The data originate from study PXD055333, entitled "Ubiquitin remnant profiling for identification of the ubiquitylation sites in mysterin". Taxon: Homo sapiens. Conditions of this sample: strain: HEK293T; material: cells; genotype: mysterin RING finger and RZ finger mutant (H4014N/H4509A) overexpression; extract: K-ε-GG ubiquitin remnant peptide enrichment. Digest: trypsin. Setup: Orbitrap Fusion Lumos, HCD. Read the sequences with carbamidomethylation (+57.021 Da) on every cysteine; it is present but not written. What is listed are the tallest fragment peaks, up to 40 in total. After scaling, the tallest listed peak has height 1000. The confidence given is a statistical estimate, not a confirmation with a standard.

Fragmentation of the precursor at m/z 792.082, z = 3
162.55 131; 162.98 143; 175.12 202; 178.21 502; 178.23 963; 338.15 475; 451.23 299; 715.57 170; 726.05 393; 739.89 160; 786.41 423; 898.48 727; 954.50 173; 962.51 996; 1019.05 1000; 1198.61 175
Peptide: [+42.0106]-SAHLQWMVVRNCSSFLIKR (60%)
Measured neutral mass: 2373.224 Da
Peaks accounted for:
162.55 131 ?; 162.98 143 ?; 175.12 202 y(1)+; 178.21 502 ?; 178.23 963 ?; 338.15 475 b(3)+; 451.23 299 b(4)+; 715.57 170 ?; 726.05 393 ?; 739.89 160 ?; 786.41 423 precursor-NH3+++; 898.48 727 y(14)++; 954.50 173 ?; 962.51 996 y(15)++; 1019.05 1000 y(16)++; 1198.61 175 ?